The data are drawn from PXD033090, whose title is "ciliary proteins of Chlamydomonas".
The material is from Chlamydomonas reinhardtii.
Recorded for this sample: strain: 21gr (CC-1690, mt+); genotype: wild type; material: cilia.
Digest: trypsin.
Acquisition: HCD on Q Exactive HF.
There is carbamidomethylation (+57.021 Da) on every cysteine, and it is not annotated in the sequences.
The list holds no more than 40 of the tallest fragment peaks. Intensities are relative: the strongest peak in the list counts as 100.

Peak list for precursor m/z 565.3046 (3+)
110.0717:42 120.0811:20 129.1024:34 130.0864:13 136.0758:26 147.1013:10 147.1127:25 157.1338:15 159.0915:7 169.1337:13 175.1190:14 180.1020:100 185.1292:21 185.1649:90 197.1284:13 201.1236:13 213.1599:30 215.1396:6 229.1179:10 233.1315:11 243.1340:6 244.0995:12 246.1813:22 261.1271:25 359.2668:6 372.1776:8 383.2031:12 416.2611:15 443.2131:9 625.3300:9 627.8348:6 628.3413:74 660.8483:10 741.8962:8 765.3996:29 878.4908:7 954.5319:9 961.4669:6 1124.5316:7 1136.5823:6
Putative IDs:
  LM[Oxidation]IALEEIHPDQLR [99%]
PTMs: oxidation on M2
Elemental formula: C74H124N20O23S
Theoretical neutral mass: 1692.8869 Da
Precursor error: +3.0 ppm
Matched intensity: 35%
What each peak is: {"110.0717": "imm(H)", "175.1190": "y1", "197.1284": "b2-CH4SO", "233.1315": "a2", "261.1271": "b2", "372.1776": "internal LEE", "383.2031": "y6^2", "416.2611": "y3", "443.2131": "internal ALEE", "625.3300": "y10^2", "628.3413": "y5", "660.8483": "y11^2", "765.3996": "y6", "878.4908": "y7"}